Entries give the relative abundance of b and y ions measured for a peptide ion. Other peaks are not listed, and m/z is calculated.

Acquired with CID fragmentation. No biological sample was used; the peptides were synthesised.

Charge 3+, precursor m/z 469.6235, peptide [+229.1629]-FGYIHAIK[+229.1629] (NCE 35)
349.232   230 = y4²⁺
376.276   270 = y1
377.239   40 = b1
405.774   10 = y5²⁺
424.237   999 = b5²⁺
434.260   30 = b2
459.755   330 = b6²⁺
489.360   539 = y2
515.816   50 = y7²⁺
560.397   619 = y3
597.323   110 = b3
697.456   40 = y4
710.407   619 = b4

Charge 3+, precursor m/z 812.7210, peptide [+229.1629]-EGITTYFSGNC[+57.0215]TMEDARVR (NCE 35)
251.166   450 = y4²⁺
274.187   59 = y2
308.680   118 = y5²⁺
359.213   215 = b1
373.201   20 = y6²⁺
416.234   176 = b2
430.288   39 = y3
438.721   78 = y7²⁺
489.245   98 = y8²⁺
501.326   431 = y4
529.318   215 = b3
569.261   176 = y9²⁺
616.353   666 = y5
626.282   137 = y10²⁺
630.366   215 = b4
654.793   118 = y11²⁺
698.309   157 = y12²⁺
731.414   529 = b5
745.395   157 = y6
771.843   333 = y13²⁺
853.375   215 = y14²⁺
876.436   176 = y7
894.477   529 = b6
903.898   118 = y15²⁺
954.422   294 = y16²⁺
977.483   78 = y8
1010.964   118 = y17²⁺
1039.475   999 = y18²⁺
1041.545   411 = b7
1081.988   529 = b17²⁺
1128.578   157 = b8
1131.522   823 = b18²⁺
1137.514   39 = y9
1185.599   98 = b9
1299.642   78 = b10
1308.578   20 = y11
1395.610   59 = y12
1560.720   39 = b12
1691.761   20 = b13
1806.790   20 = y15
1820.803   20 = b14
1935.830   196 = b15

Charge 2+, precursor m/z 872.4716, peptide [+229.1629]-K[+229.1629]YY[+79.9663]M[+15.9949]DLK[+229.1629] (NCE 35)
376.276   140 = y1
489.360   999 = y2
587.428   210 = b1
604.387   50 = y3
628.295   40 = b5²⁺
684.837   30 = b6²⁺
750.491   50 = b2
751.422   10 = y4
993.521   30 = b3
994.452   40 = y5
1140.557   20 = b4
1157.515   130 = y6
1255.583   689 = b5
1368.667   90 = b6

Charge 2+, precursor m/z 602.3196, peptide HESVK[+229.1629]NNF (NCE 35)
227.108   20 = b4²⁺
267.109   400 = b2
280.129   50 = y2
354.141   70 = b3
376.219   120 = y4²⁺
394.172   30 = y3
405.737   140 = b5²⁺
425.753   60 = y5²⁺
453.209   130 = b4
462.759   220 = b6²⁺
469.269   120 = y6²⁺
519.780   999 = b7²⁺
533.790   170 = y7²⁺
751.430   230 = y4
810.467   80 = b5
850.498   110 = y5
924.510   20 = b6
937.530   829 = y6
1038.553   10 = b7
1066.573   170 = y7

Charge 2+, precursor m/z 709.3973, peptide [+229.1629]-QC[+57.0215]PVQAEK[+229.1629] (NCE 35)
358.229   460 = b1
376.276   460 = y1
450.771   50 = y6²⁺
505.318   350 = y2
518.259   519 = b2
530.787   90 = y7²⁺
576.355   470 = y3
615.312   150 = b3
704.414   10 = y4
714.381   40 = b4
803.482   120 = y5
842.439   350 = b5
900.535   999 = y6
913.476   170 = b6
1042.519   490 = b7
1060.566   929 = y7

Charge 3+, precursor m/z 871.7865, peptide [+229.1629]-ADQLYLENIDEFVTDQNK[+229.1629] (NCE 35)
301.207   97 = b1
367.206   28 = y4²⁺
376.276   708 = y1
416.234   55 = b2
467.264   55 = y6²⁺
490.319   472 = y2
540.798   55 = y7²⁺
544.293   83 = b3
605.319   42 = y8²⁺
618.377   264 = y3
657.377   222 = b4
662.833   69 = y9²⁺
719.375   28 = y10²⁺
733.404   597 = y4
776.396   125 = y11²⁺
820.440   513 = b5
834.452   999 = y5
840.918   971 = y12²⁺
897.460   42 = y13²⁺
933.524   597 = b6
978.991   28 = y14²⁺
1035.533   55 = y15²⁺
1062.567   402 = b7
1080.589   166 = y7
1176.610   125 = b8
1209.631   14 = y8
1289.694   291 = b9
1324.658   69 = y9
1404.721   55 = b10
1533.763   97 = b11
1551.785   28 = y11
1680.832   55 = y12
1779.900   97 = b13
1995.975   28 = b15

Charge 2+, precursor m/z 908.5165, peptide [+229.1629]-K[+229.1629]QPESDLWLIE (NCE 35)
572.324   240 = b6²⁺
587.428   20 = b1
628.866   230 = b7²⁺
715.487   40 = b2
721.906   519 = b8²⁺
778.448   999 = b9²⁺
834.990   509 = b10²⁺
941.582   10 = b4
1143.641   30 = b6
1256.725   30 = b7
1442.804   20 = b8